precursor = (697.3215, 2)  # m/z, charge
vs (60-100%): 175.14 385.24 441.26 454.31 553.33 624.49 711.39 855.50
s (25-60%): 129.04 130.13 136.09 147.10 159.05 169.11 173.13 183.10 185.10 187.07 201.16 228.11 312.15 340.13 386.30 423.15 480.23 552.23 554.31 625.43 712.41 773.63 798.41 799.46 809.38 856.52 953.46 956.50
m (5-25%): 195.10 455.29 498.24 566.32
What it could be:
#1 (pyro)-QEVTGSSAVS(ph)PIR (very strong, 98%)
Calculated monoisotopic mass: 1392.6286 Da
Share of listed intensity explained: 66%
Bonds covered: 7 of 12
Protein's organism: Mus musculus
Ions assigned:
* 175.14 = y1
* 312.15 = a3
* 340.13 = b3
* 385.24 = y3
* 386.30 = y3 iso1
* 423.15 = b4-H2O
* 441.26 = b4
* 454.31 = y4-H3PO4
* 455.29 = y4-H3PO4 iso1
* 480.23 = b5-H2O
* 498.24 = b5
* 552.23 = y4
* 553.33 = y5-H3PO4
* 554.31 = y5-H3PO4 iso1
* 711.39 = y7-H3PO4
* 712.41 = y7-H3PO4 iso1
* 798.41 = y8-H3PO4
* 799.46 = y8-H3PO4 iso1
* 809.38 = y7
* 855.50 = y9-H3PO4
* 856.52 = y9-H3PO4 iso1
* 953.46 = y9
* 956.50 = y10-H3PO4

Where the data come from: The sample was sourced from Mus musculus. What were the spectra measured on? Orbitrap Fusion Lumos. Expect fragment mass errors of up to 0.5 m/z.